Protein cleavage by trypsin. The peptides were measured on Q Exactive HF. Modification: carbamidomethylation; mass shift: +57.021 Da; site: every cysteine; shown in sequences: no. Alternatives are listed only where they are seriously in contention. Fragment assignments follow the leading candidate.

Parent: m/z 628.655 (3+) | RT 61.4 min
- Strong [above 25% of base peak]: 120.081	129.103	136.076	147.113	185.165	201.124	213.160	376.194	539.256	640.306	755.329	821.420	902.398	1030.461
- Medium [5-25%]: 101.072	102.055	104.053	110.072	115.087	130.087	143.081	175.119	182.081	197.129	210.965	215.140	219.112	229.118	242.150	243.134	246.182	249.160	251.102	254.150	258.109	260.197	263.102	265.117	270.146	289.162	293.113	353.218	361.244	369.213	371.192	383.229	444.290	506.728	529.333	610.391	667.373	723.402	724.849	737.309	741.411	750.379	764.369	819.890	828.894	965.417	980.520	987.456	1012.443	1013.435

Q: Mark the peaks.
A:
mz,ion
175.12,y1
289.16,y3
376.19,y4
539.26,y5
640.31,y6
755.33,y7
902.40,y8
1030.46,y9
213.16,b2
741.41,b7
1012.44,y9-H2O
1013.44,y9-NH3
506.73,y9-H2O 2+
353.22,b4-H2O
723.40,b7-H2O
185.17,a2
201.12,internal SI
215.14,internal EI-CO
242.15,internal IQ
243.13,internal EI
251.10,internal YS
258.11,internal QE
263.10,internal FD
265.12,internal TY
371.19,internal IQE
101.07,Q immonium
102.06,E immonium
120.08,F immonium
136.08,Y immonium

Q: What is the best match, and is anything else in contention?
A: VLASIQEIQFDTYSGGR
Est. probability: 99%